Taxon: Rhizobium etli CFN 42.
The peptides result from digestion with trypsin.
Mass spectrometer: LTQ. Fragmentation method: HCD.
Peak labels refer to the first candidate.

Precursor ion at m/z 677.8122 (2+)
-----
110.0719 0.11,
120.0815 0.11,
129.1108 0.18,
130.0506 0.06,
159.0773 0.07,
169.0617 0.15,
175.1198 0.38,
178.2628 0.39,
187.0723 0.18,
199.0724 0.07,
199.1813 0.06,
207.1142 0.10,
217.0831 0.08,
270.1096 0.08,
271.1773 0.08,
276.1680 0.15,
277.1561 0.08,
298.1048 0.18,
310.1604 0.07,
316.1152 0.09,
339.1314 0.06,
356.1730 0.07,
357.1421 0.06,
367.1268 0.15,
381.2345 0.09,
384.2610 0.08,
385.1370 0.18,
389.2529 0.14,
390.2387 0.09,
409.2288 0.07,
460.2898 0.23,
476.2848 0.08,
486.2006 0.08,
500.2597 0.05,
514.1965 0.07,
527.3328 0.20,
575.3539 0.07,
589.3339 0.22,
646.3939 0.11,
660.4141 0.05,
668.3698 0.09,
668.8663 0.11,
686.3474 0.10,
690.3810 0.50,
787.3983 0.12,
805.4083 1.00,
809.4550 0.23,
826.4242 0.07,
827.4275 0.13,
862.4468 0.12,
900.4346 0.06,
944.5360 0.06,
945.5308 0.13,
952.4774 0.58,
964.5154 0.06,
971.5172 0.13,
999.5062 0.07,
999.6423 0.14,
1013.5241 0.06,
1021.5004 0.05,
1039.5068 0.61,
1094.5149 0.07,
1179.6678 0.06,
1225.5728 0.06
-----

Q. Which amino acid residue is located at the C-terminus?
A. It is arginine (R).

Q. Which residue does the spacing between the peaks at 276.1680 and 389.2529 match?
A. The residue mass of leucine or isoleucine (L/I) is 113.0841, which matches the gap of 113.0849.

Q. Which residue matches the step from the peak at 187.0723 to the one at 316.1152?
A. Gap 129.0429: glutamate (E), residue mass 129.0426.

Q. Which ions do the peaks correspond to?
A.
* 120.0815 = imm F
* 159.0773 = a2
* 169.0617 = b2-H2O
* 175.1198 = y1
* 187.0723 = b2
* 199.0724 = internal-ES-H2O
* 217.0831 = internal-ES
* 276.1680 = y2
* 298.1048 = b3-H2O
* 316.1152 = b3
* 385.1370 = b4-H2O
* 389.2529 = y3
* 460.2898 = y4
* 589.3339 = y5
* 690.3810 = y6
* 787.3983 = y7-H2O
* 805.4083 = y7
* 952.4774 = y8
* 1021.5004 = y9-H2O
* 1039.5068 = y9
* 1225.5728 = y11

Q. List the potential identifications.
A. EGESFDTEALTR (confidence 99%)

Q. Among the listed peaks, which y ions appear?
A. y1, y2, y3, y4, y5, y6, y7, y8, y9 and y11.

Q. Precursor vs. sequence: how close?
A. Expected m/z 677.8097; deviation +3.7 ppm.

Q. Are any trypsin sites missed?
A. No.